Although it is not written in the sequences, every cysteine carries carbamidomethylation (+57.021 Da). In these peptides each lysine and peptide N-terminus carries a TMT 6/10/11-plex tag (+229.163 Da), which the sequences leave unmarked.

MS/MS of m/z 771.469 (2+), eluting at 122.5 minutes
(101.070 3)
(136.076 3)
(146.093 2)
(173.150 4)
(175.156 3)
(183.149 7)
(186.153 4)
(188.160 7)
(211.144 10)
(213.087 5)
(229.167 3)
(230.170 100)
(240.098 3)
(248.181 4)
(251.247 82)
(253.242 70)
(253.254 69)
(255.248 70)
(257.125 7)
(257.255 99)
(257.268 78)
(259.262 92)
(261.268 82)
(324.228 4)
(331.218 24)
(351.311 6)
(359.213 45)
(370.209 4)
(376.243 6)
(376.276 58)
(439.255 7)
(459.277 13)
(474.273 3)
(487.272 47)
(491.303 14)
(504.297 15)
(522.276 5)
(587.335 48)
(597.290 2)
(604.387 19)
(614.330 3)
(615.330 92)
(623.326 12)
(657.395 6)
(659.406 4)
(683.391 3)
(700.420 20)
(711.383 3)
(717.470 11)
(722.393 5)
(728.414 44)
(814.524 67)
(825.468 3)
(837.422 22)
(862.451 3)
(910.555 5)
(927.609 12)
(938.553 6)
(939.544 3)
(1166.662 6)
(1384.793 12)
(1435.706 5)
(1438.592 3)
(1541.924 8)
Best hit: EQQLPLLDK 99%
Modified residues: only the fixed ones
Calculated mass: 1540.9230 Da
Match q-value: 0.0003
Protein match: Microtubule-associated protein 1 light chain (MGAL_10B024549, A0A8B6EQU4)
Residues: 49-57
Neutral mass: 1540.923 Da
Ions assigned: 230.170: whole tag; 615.330: b3; 814.524: y5; 376.276: y1; 587.335: a3; 487.272: b2; 359.213: b1; 728.414: b4; 331.218: a1; 700.420: a4; 604.387: y3; 491.303: y2; 459.277: a2; 927.609: y6; 717.470: y4; 1541.924: precursor; 439.255: int PLLD; 938.553: b6; 1166.662: b8; 910.555: a6; 370.209: int QQL; 324.228: int LPL; 474.273: y2-17; 101.070: Q immonium; 711.383: b4-17; 825.468: b5

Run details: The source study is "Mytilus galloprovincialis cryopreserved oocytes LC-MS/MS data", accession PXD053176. The specimen is from Mytilus galloprovincialis. Recorded for this sample: material: oocytes; multiplexed conditions: seawater control, DMSO 1.5 M, ethylene glycol 1.5 M, each cryoprotectant with flash freezing or monitored slow freezing; fraction: 4. Protease for the digest: trypsin. Acquisition was done on LTQ Orbitrap Elite.